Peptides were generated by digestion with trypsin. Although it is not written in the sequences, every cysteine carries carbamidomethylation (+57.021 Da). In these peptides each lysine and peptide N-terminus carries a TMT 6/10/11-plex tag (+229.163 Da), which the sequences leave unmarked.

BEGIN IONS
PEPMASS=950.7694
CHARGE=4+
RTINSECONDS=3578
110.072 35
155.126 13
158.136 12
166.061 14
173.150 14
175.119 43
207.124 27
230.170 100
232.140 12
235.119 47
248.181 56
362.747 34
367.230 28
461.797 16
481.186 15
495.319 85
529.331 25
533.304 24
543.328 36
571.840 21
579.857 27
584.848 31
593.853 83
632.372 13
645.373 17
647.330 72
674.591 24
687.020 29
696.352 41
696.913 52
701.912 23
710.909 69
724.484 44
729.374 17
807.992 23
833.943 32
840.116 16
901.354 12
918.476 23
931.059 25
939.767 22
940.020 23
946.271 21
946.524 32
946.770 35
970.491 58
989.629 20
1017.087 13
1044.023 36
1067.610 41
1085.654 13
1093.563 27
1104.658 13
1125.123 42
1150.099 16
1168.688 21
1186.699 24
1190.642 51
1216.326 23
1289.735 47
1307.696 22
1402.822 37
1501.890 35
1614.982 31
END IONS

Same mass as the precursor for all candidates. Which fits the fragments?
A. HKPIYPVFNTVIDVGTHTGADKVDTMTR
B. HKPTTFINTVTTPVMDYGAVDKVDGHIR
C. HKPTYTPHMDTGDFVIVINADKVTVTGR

Answer: C
Matching b and y ions: 4 for A, 5 for B and 37 for C.

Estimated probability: 99%
Peak identities: 175.119 = y_1, 232.140 = y_2, 533.304 = y_5, 632.372 = y_6, 989.629 = y_7, 495.319 = y_7(2+), 1104.658 = y_8, 1289.735 = y_10, 645.373 = y_10(2+), 1402.822 = y_11, 701.912 = y_11(2+), 1501.890 = y_12, 1614.982 = y_13, 807.992 = y_13(2+), 931.059 = y_15(2+), 1017.087 = y_17(2+), 1067.610 = y_18(2+), 1125.123 = y_19(2+), 1190.642 = y_20(2+), 1307.696 = y_22(2+), 367.230 = b_1, 724.484 = b_2, 362.747 = b_2(2+), 461.797 = b_4(2+), 1085.654 = b_5, 543.328 = b_5(2+), 1186.699 = b_6, 593.853 = b_6(2+), 710.909 = b_8(2+), 833.943 = b_10(2+), 970.491 = b_13(2+), 647.330 = b_13(3+), 1044.023 = b_14(2+), 696.352 = b_14(3+), 1093.563 = b_15(2+), 729.374 = b_15(3+), 1150.099 = b_16(2+), 1168.688 = b_6-H2O, 584.848 = b_6-H2O(2+), 946.271 = precursor-H2O(4+), 946.524 = precursor-NH3(4+), 207.124 = int PH-CO, 235.119 = int PH, 481.186 = int PHMD, 110.072 = immonium H, 230.170 = whole tag, 946.770 = precursor-NH3(4+)+i